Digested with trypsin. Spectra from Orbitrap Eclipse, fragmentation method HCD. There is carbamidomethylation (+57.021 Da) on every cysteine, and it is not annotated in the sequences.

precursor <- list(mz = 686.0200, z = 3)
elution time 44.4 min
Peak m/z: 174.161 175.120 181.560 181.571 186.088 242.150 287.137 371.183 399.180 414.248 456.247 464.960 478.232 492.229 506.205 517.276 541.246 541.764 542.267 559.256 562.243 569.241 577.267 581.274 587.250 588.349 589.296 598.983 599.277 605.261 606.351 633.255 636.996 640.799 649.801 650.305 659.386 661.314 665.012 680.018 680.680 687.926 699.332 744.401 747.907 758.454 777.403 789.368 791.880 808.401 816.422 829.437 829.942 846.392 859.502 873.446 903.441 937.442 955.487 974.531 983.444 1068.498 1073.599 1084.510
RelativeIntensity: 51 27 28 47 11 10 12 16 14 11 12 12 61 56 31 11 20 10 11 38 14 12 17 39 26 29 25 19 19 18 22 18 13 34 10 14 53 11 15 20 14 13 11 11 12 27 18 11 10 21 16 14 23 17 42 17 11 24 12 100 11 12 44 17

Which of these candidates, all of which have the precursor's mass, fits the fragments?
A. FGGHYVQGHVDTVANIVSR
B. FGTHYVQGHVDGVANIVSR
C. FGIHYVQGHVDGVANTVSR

FGGHYVQGHVDTVANIVSR, choice A.

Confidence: 99%
Assigned peaks: 175.120 y1, 186.088 internal-QG, 371.183 a4, 399.180 b4, 492.229 b9^2, 541.764 b10^2, 542.267 b10^2 isotope, 562.243 b5, 588.349 y5, 598.983 y16^3, 599.277 b11^2, 636.996 y18^3, 640.799 b12-18^2, 649.801 b12^2, 650.305 b12^2 isotope, 659.386 y6, 661.314 b6, 680.018 p-18^3, 699.332 b13^2, 747.907 y14^2, 758.454 y7, 789.368 b7, 791.880 b15^2, 829.437 y15^2, 829.942 y15^2 isotope, 846.392 b8, 859.502 y8, 974.531 y9, 983.444 b9, 1073.599 y10